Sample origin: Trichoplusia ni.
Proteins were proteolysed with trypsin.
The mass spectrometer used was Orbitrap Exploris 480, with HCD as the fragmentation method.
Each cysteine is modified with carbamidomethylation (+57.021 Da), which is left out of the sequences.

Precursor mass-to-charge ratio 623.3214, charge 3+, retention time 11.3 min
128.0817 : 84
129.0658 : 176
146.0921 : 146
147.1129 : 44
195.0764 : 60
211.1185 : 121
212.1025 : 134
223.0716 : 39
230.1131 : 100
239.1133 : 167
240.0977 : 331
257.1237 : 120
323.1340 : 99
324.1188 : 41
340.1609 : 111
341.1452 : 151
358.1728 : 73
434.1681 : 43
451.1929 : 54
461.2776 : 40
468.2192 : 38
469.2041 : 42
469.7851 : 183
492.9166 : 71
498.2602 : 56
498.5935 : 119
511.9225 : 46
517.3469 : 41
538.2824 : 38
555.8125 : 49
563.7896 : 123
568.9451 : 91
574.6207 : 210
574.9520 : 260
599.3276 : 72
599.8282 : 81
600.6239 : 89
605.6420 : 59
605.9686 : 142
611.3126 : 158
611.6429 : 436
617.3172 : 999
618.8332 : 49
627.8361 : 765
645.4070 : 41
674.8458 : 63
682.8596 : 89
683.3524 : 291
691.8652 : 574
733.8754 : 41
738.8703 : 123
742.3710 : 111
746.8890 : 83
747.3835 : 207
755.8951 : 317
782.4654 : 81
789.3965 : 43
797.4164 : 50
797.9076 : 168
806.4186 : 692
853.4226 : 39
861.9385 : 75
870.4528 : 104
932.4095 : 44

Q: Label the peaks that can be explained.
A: 147.1129 [y1 +K] | 517.3469 [y4 +TRI] | 645.4070 [y5 +Q] | 782.4654 [y6 +H] | 469.7851 [y7 2+ +R] | 555.8125 [y9 2+ +GD] | 599.3276 [y10 2+ +S] | 627.8361 [y11 2+ +G] | 691.8652 [y12 2+ +Q] | 755.8951 [y13 2+ +Q] | 806.4186 [y14 2+ +T] | 870.4528 [y15 2+ +Q] | 257.1237 [b2 +QQ] | 358.1728 [b3 +T] | 461.2776 [y7-NH3 2+] | 618.8332 [y11-H2O 2+] | 682.8596 [y12-H2O 2+] | 683.3524 [y12-NH3 2+] | 746.8890 [y13-H2O 2+] | 747.3835 [y13-NH3 2+] | 797.4164 [y14-H2O 2+] | 797.9076 [y14-NH3 2+] | 861.9385 [y15-NH3 2+] | 239.1133 [b2-H2O] | 240.0977 [b2-NH3] | 340.1609 [b3-H2O] | 341.1452 [b3-NH3] | 468.2192 [b4-H2O] | 469.2041 [b4-NH3] | 617.3172 [precursor-H2O 3+] | 212.1025 [int. QT-H2O] | 230.1131 [int. QT] | 599.8282 [y10 2+ 13C]

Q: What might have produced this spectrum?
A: QQTQQGSGDRHQTRIK (almost certain, 99%)

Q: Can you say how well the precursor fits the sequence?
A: Using the theoretical m/z of 623.3209, one obtains an error of +0.8 ppm.